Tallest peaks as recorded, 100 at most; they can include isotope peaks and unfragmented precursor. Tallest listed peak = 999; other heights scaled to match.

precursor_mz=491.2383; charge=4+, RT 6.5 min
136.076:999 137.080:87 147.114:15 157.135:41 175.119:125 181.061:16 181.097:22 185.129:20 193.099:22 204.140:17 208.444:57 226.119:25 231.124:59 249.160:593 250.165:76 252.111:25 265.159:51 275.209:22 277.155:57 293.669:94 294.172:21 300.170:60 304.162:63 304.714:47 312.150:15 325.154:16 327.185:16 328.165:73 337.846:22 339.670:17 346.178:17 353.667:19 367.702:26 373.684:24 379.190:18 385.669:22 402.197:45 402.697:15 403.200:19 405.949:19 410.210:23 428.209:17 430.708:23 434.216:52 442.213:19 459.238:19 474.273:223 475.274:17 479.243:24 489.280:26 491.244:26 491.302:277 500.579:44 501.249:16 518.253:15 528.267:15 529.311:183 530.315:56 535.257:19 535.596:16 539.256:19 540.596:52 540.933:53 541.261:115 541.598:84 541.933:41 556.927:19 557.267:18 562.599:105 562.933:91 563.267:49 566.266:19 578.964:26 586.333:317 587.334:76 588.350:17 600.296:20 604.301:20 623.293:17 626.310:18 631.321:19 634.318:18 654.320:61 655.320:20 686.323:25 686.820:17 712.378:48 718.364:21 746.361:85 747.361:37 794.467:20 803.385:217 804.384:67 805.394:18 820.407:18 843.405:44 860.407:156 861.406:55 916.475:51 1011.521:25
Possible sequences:
1. YIADKHNM[Oxidation]LGGC[Carbamidomethyl]PK[Carbamidomethyl]ER 0.40
2. YIADKH[Carbamidomethyl]NM[Oxidation]LGGC[Carbamidomethyl]PKER 0.20
3. YIADK[Carbamidomethyl]HNM[Oxidation]LGGC[Carbamidomethyl]PKER 0.05
4. something unlisted 0.35
The fragments leave the site open.
Peak identities, taking the likeliest candidate: 136.076 -> imm. Y, 137.080 -> imm. Y 13C, 157.135 -> int IA-CO, 175.119 -> y1, 185.129 -> int IA, 249.160 -> a2, 250.165 -> a2 13C, 252.111 -> int HN, 277.155 -> b2, 293.669 -> y4++, 294.172 -> y4++ 13C, 304.162 -> y2, 373.684 -> y5++, 402.197 -> y6++, 402.697 -> y6++ 13C, 430.708 -> y7++, 489.280 -> y3, 500.579 -> y12+++, 562.599 -> y14+++, 562.933 -> y14+++ 13C, 563.267 -> y14+++ 13C2, 586.333 -> y4, 587.334 -> y4 13C, 600.296 -> y15+++, 654.320 -> y11-CH4SO++, 686.323 -> y11++, 686.820 -> y11++ 13C, 746.361 -> y5, 747.361 -> y5 13C, 803.385 -> y6, 804.384 -> y6 13C, 805.394 -> y6 13C2, 843.405 -> y14++, 860.407 -> y7, 861.406 -> y7 13C

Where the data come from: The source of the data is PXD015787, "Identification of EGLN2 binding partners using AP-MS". The sample material stems from Homo sapiens. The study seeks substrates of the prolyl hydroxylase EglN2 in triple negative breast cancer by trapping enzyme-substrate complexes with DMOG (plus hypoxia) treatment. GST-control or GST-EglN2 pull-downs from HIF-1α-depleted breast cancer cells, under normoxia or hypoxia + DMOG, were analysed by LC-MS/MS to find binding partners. Sample details: material: cell lysate GST pull-down; extract: GST affinity purification, tryptic peptides. Enzyme used for proteolysis: trypsin. Fragmentation was carried out by HCD, with Q Exactive as the instrument.